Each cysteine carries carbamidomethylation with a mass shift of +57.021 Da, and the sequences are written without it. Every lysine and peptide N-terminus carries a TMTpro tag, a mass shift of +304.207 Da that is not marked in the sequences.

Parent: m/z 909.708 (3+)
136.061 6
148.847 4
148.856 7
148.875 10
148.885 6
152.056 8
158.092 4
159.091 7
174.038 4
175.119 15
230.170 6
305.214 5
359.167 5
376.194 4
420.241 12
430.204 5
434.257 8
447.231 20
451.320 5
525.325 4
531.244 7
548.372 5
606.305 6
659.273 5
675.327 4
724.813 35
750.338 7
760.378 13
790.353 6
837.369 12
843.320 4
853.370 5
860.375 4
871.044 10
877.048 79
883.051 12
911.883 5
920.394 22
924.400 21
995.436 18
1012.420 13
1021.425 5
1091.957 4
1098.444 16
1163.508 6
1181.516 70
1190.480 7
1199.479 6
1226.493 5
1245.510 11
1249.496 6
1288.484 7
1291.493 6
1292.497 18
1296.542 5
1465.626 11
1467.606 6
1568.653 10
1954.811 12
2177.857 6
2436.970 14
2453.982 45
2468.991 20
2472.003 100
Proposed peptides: {"EGDS(+79.97)DRDTGNDWASSSSEANSR": "near certain"}
Intensity explained: 54% | Neutral mass: 2726.102 Da | Residues the ladder does not order: G2-D3, R6-D7, S16-E18, N20-S21
Peak annotations:
136.061 6 none
148.847 4 none
148.856 7 none
148.875 10 none
148.885 6 none
152.056 8 none
158.092 4 y1-NH3
159.091 7 immonium W
174.038 4 none
175.119 15 y1
230.170 6 none
305.214 5 whole tag
359.167 5 y3-NH3
376.194 4 y3
420.241 12 none
430.204 5 y4-NH3
434.257 8 b1
447.231 20 y4
451.320 5 none
525.325 4 none
531.244 7 b7-H3PO4^2
548.372 5 none
606.305 6 b3
659.273 5 b9^2
675.327 4 b4-H3PO4
724.813 35 b11-H3PO4^2
750.338 7 y7
760.378 13 none
790.353 6 b5-H3PO4
837.369 12 y8
843.320 4 none
853.370 5 b13-H3PO4^2
860.375 4 none
871.044 10 none
877.048 79 parent-H3PO4^3
883.051 12 none
911.883 5 y17-NH3^2
920.394 22 y17^2
924.400 21 y9
995.436 18 y10
1012.420 13 y19-H3PO4^2
1021.425 5 none
1091.957 4 b18-H3PO4^2
1098.444 16 y21-H3PO4^2
1163.508 6 y11-H2O
1181.516 70 y11
1190.480 7 none
1199.479 6 none
1226.493 5 none
1245.510 11 none
1249.496 6 none
1288.484 7 none
1291.493 6 none
1292.497 18 none
1296.542 5 y12
1465.626 11 none
1467.606 6 y14
1568.653 10 y15
1954.811 12 y18
2177.857 6 none
2436.970 14 none
2453.982 45 none
2468.991 20 none
2472.003 100 none

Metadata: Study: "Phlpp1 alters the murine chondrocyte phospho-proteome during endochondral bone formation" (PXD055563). Sample origin: Mus musculus. Conditions of this sample: material: chondrocytes; extract: phosphopeptide enriched (Fe-NTA); fraction: 08. Digestion of the proteins employed trypsin. The instrument used was Orbitrap Fusion Lumos.